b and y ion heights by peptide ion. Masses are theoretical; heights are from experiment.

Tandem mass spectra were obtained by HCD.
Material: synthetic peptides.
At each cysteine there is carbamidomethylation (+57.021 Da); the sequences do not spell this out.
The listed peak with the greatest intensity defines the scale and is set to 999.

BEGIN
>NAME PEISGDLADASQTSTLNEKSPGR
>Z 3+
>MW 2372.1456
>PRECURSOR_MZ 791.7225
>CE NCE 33
175.1190,46 (y1)
227.1026,999 (b2)
232.1404,17 (y2)
272.6637,6 (y5^2+)
329.1932,340 (y3)
337.1850,3 (y6^2+)
340.1867,214 (b3)
394.2065,24 (y7^2+)
416.2252,310 (y4)
427.2187,71 (b4)
450.7485,21 (y8^2+)
501.2724,22 (y9^2+)
544.3202,142 (y5)
544.7884,34 (y10^2+)
595.3122,42 (y11^2+)
599.2672,124 (b6)
659.3415,27 (y12^2+)
673.3628,85 (y6)
702.8575,61 (y13^2+)
712.3512,52 (b7)
738.3761,83 (y14^2+)
783.3883,41 (b8)
787.4057,202 (y7)
795.8895,65 (y15^2+)
831.4081,79 (y16^2+)
887.9501,53 (y17^2+)
898.4153,75 (b9)
900.4897,96 (y8)
945.4636,19 (y18^2+)
969.4524,25 (b10)
973.9743,58 (y19^2+)
1001.5374,87 (y9)
1017.4904,125 (y20^2+)
1056.4844,16 (b11)
1074.0323,75 (y21^2+)
1088.5695,154 (y10)
1138.5537,30 (y22^2+)
1184.5430,8 (b12)
1189.6172,170 (y11)
1285.5907,5 (b13)
1317.6757,57 (y12)
1404.7078,98 (y13)
1475.7449,44 (y14)
1590.7719,48 (y15)
1661.8090,20 (y16)
END

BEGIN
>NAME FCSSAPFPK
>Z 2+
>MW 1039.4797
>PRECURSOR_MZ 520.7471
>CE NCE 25
147.1128,15 (y1)
244.1656,123 (y2)
280.1656,3 (y5^2+)
308.1064,353 (b2)
391.2340,14 (y3)
395.1384,32 (b3)
447.2129,172 (y8^2+)
488.2867,102 (y4)
553.2075,15 (b5)
559.3239,50 (y5)
646.3559,136 (y6)
650.2603,8 (b6)
733.3879,999 (y7)
797.3287,19 (b7)
893.4186,145 (y8)
END

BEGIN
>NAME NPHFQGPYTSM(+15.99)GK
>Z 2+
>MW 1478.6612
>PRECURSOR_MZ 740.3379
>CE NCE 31
147.1128,93 (y1)
204.1343,101 (y2)
349.1619,41 (b3)
351.1697,36 (y3)
438.2017,78 (y4)
496.2303,30 (b4)
539.2494,27 (y5)
634.7900,999 (y11^2+)
683.3165,146 (y12^2+)
799.3655,34 (y7)
856.3869,179 (y8)
984.4455,141 (y9)
1131.5139,203 (y10)
1268.5729,29 (y11)
END

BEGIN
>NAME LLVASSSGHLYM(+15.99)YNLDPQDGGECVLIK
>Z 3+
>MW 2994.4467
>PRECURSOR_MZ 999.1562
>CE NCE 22
147.1128,126 (y1)
227.1754,173 (b2)
260.1969,73 (y2)
326.2438,82 (b3)
373.2809,90 (y3)
397.2809,50 (b4)
484.3130,31 (b5)
608.3055,999 (y11^2+)
632.3800,23 (y5)
638.3237,64 (b12^2+)
665.8190,142 (y12^2+)
719.8554,43 (b13^2+)
776.8768,234 (b14^2+)
818.4440,31 (y7)
833.4189,161 (b15^2+)
860.9142,29 (y15^2+)
875.4655,131 (y8)
890.9324,161 (b16^2+)
965.5414,29 (b10)
990.4924,249 (y9)
1118.5510,44 (y10)
1128.6047,75 (b11)
1215.6038,608 (y11)
1275.6401,96 (b12)
1330.6307,222 (y12)
1385.1466,29 (y25^2+)
1438.7035,51 (b13)
1443.7148,48 (y13)
1665.8304,36 (b15)
1780.8574,100 (b16)
END

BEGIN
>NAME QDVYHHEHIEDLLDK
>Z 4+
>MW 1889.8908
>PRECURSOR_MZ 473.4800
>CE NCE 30
147.1128,999 (y1)
262.1397,948 (y2)
375.2238,734 (y3)
423.2344,77 (y7^2+)
488.3079,349 (y4)
516.9196,482 (y12^3+)
549.9424,115 (y13^3+)
588.2847,214 (y14^3+)
603.3348,522 (y5)
624.8146,403 (y10^2+)
702.3024,105 (b11^2+)
732.3774,705 (y6)
774.8757,92 (y12^2+)
845.4615,102 (y7)
END

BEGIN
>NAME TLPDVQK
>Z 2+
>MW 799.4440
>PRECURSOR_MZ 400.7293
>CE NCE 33
147.1128,829 (y1)
215.1390,239 (b2)
275.1714,168 (y2)
293.6634,284 (y5^2+)
374.2398,221 (y3)
427.2187,56 (b4)
489.2667,191 (y4)
586.3195,999 (y5)
END

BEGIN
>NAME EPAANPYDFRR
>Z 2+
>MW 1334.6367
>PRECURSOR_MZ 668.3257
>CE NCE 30
175.1190,116 (y1)
227.1026,7 (b2)
298.1397,7 (b3)
369.1768,7 (b4)
427.2194,53 (y6^2+)
478.2885,186 (y3)
483.2198,46 (b5)
484.2408,39 (y7^2+)
519.7594,39 (y8^2+)
555.2780,70 (y9^2+)
593.3154,20 (y4)
603.8044,999 (y10^2+)
853.4315,97 (y6)
858.3629,42 (b8)
967.4744,28 (y7)
1038.5116,21 (y8)
1109.5487,7 (y9)
1161.5323,52 (b10)
END

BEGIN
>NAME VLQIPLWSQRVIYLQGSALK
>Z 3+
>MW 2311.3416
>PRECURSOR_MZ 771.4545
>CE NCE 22
147.1128,4 (y1)
213.1598,85 (b2)
341.2183,310 (b3)
454.3024,115 (b4)
475.2875,6 (y5)
603.3461,11 (y6)
611.3588,7 (b10^2+)
660.8929,10 (b11^2+)
716.4301,9 (y7)
717.4350,12 (b12^2+)
731.9225,26 (y13^2+)
798.9667,4 (b13^2+)
824.9621,26 (y14^2+)
850.5186,5 (b7)
879.4935,23 (y8)
881.5042,14 (y15^2+)
930.0305,999 (y16^2+)
986.5726,200 (y17^2+)
992.5775,12 (y9)
1050.6018,248 (y18^2+)
1107.1439,11 (y19^2+)
END

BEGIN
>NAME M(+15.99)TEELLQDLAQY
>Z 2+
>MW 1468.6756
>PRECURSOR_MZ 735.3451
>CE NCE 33
182.0812,511 (y1)
249.0903,259 (b2)
310.1397,455 (y2)
378.1329,169 (b3)
381.1768,117 (y3)
507.1755,606 (b4)
620.2596,866 (b5)
733.3437,595 (b6)
861.4022,141 (b7)
976.4292,999 (b8)
1089.5133,69 (b9)
END

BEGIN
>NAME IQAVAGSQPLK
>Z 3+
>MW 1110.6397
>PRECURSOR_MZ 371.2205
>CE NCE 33
147.1128,944 (y1)
242.1499,42 (b2)
260.1969,548 (y2)
627.3461,529 (b7)
755.4046,999 (b8)
852.4574,207 (b9)
END

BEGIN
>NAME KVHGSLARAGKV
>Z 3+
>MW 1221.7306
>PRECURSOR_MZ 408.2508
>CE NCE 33
118.0863,182 (y1)
228.1707,69 (b2)
246.1812,25 (y2)
365.2296,48 (b3)
401.2507,20 (y8^2+)
422.2510,24 (b4)
429.7614,127 (y9^2+)
489.2856,193 (b10^2+)
498.2909,999 (y10^2+)
509.2831,35 (b5)
547.8251,96 (y11^2+)
553.3331,82 (b11^2+)
601.3780,127 (y6)
714.4621,70 (y7)
801.4941,155 (y8)
858.5156,514 (y9)
END